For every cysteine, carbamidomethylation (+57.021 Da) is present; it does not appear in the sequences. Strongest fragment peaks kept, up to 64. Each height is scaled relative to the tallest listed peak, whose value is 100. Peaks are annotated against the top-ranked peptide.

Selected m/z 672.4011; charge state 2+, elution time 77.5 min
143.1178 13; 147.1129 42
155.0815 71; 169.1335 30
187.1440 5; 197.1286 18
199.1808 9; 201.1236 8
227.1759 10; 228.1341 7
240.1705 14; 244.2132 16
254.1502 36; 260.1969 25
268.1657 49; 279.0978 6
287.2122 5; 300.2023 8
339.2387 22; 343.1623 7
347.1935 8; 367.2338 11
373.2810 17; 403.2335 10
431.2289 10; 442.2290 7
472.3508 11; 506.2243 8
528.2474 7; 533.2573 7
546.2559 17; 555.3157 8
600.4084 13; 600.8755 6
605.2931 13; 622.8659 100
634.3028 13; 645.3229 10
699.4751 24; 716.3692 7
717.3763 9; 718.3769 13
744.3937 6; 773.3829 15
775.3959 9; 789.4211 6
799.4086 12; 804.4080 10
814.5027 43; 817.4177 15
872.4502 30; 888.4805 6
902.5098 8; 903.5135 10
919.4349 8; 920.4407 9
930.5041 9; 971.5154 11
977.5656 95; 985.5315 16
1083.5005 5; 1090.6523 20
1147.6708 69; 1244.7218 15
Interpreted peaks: 147.1129 -> y1 | 155.0815 -> internal PG | 169.1335 -> a2 | 197.1286 -> b2 | 199.1808 -> internal LL-CO | 227.1759 -> internal LL | 228.1341 -> internal VQ | 254.1502 -> b3 | 260.1969 -> y2 | 268.1657 -> internal PGI | 279.0978 -> internal YD | 339.2387 -> a4 | 343.1623 -> internal DVQ | 367.2338 -> b4 | 373.2810 -> y3 | 431.2289 -> internal PGIY | 442.2290 -> internal DVQV | 472.3508 -> y4 | 506.2243 -> internal YDVQ | 546.2559 -> internal PGIYD | 600.4084 -> y5 | 622.8659 -> y11^2+ | 645.3229 -> b6 | 699.4751 -> y6 | 744.3937 -> b7 | 814.5027 -> y7 | 872.4502 -> b8 | 971.5154 -> b9 | 977.5656 -> y8 | 1090.6523 -> y9 | 1147.6708 -> y10 | 1244.7218 -> y11
Putative IDs:
- VPGIYDVQVLLK | 99%
PTMs: none; Calculated mass: 1342.7860 Da; Precursor mass error: +1.2 ppm; Matched intensity: 73%; Cleavages seen: 11 of 11; Protein: Filamin 2, putative (EHI_104630, C4LZ72); Neutral mass: 1342.788 Da; Order not shown by the fragments: none

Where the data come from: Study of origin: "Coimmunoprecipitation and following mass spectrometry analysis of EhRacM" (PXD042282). Sample source (organism): Entamoeba histolytica HM-1:IMSS. Digested with trypsin. Spectra from Orbitrap Fusion Lumos.